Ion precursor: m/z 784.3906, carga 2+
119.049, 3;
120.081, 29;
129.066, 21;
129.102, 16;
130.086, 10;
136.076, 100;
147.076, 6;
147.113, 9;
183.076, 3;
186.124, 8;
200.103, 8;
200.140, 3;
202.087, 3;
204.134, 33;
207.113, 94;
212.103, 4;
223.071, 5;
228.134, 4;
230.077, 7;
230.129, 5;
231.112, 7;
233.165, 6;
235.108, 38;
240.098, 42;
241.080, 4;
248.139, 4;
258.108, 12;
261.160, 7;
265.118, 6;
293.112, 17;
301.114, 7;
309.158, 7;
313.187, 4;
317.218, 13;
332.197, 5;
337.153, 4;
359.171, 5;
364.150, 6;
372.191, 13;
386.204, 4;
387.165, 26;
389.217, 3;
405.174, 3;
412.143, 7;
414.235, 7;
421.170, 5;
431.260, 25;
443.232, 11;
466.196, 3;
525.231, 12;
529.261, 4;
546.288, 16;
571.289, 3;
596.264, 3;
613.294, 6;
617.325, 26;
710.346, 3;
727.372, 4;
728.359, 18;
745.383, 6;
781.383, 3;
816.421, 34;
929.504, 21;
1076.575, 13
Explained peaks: {"147.113": "y1 +K", "204.134": "y2 +G", "317.218": "y3 +L", "431.260": "y4 +N", "546.288": "y5 +D", "617.325": "y6 +A", "745.383": "y7 +Q", "816.421": "y8 +A", "929.504": "y9 +L", "1076.575": "y10 +F", "235.108": "b2 +AY", "364.150": "b3 +E", "129.102": "y1-H2O", "130.086": "y1-NH3", "186.124": "y2-H2O", "414.235": "y4-NH3", "529.261": "y5-NH3", "727.372": "y7-H2O", "728.359": "y7-NH3", "207.113": "a2", "200.103": "internal-AQ", "200.140": "internal-NL-CO", "228.134": "internal-NL", "230.077": "internal-DN", "233.165": "internal-FL-CO", "240.098": "internal-EQ-H2O", "258.108": "internal-EQ", "261.160": "internal-FL", "265.118": "internal-YE-CO", "293.112": "internal-YE", "301.114": "internal-ADN", "313.187": "internal-LAQ", "332.197": "internal-FLA", "387.165": "internal-EQF-H2O", "389.217": "internal-QFL", "405.174": "internal-EQF", "421.170": "internal-YEQ", "120.081": "immonium F", "136.076": "immonium Y"}
Call: AYEQFLAQADNLGK
Reliability: 99%
Molecular formula: C70H106N18O23
Monoisotopic mass: 1566.7678 Da
Mass error: -0.7 ppm
Matched intensity: 82%
Bonds covered: 12 of 13
Protein: malate dehydrogenase (oxaloacetate-decarboxylating) (BG04_4361, A0A0B6AWL7)
Residues: 61-74
Measured neutral mass: 1566.767 Da
Order taken from the database: A1-Y2

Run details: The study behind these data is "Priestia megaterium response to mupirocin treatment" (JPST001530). Sample from Priestia megaterium NBRC 15308 = ATCC 14581. Experimental condition: strain: NBRC 15308 (ATCC 14581). Peptides were produced with trypsin as the protease. Run on Q Exactive.